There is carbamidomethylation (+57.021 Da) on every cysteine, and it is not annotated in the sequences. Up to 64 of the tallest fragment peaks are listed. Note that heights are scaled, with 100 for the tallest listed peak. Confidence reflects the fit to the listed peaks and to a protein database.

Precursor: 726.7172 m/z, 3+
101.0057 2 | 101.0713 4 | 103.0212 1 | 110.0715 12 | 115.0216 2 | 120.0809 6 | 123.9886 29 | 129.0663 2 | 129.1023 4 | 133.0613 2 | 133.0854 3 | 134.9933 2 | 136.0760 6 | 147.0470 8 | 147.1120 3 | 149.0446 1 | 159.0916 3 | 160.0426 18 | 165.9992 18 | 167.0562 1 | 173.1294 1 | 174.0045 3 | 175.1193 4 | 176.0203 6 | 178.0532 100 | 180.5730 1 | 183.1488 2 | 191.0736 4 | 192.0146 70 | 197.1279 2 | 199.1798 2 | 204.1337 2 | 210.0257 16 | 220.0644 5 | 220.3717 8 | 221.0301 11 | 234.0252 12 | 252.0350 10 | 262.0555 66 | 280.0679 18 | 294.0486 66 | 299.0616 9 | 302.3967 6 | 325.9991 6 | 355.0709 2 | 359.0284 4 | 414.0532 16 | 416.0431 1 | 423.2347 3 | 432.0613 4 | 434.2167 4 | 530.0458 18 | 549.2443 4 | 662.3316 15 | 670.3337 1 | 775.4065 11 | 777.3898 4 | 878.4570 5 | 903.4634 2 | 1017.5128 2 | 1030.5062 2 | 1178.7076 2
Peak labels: y1+ +R = 175.1193, y3+ +QM = 434.2167, y4+ +D = 549.2443, y5+ +L = 662.3316, y6+ +I = 775.4065, y7+ +Q = 903.4634, y8+ +N = 1017.5128, y15++ = 878.4570, b4+ = 423.2347, immonium Q = 101.0713, immonium H = 110.0715
Peptide: ATIHPGKLDDINQILDQMR 0.90
Modified residues: none
Formula: C93H156N28O30S
Monoisotopic mass: 2177.1263 Da
Intensity explained: 10%
Cleavages seen: 8 of 18
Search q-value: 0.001
Residues whose order the peaks leave open: A1-H4, P5-I11, Q17-M18

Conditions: Proteins were digested with trypsin. Instrument for these spectra: Orbitrap Fusion. Peaks come from MaxQuant's processed lists, in which most multiply charged fragments are given as 1+.